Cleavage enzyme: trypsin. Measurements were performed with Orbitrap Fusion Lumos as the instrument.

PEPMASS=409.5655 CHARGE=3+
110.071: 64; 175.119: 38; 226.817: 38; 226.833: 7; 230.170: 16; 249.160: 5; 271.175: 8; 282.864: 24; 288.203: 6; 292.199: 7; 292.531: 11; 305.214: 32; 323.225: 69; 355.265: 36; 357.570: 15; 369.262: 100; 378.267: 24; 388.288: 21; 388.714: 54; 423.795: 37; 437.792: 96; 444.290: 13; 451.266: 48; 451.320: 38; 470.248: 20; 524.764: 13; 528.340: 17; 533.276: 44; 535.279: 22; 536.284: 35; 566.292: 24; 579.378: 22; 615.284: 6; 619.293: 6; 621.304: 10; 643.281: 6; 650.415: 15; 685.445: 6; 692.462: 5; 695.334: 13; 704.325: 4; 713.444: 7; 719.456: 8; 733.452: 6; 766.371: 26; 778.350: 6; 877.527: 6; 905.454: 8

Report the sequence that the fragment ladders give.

A neutral mass of 1225.675 Da follows from the precursor at m/z 409.5655 with charge 3+.

The y-ion series, read from the C-terminus, with a start of 19.018 (water plus a proton):
y1 175.119: +156.101 = R
y2 288.203: +113.084 = L/I
y3 451.266: +163.063 = Y
y4 566.292: +115.026 = D
y5 695.334: +129.042 = E
y6 766.371: +71.037 = A
Difference between MH+ and the last y ion: 460.31 = R with the terminal +304.21

Assigned peptide (tmtpro)-RAEDYLR, theoretical mass 1225.674 Da. The ladders do not distinguish L from I.

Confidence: 0.99
Peak labels:
175.119 y1
271.175 y2-NH3
288.203 y2
305.214 whole tag
388.714 b4++
451.266 y3
470.248 b5++
566.292 y4
695.334 y5
766.371 y6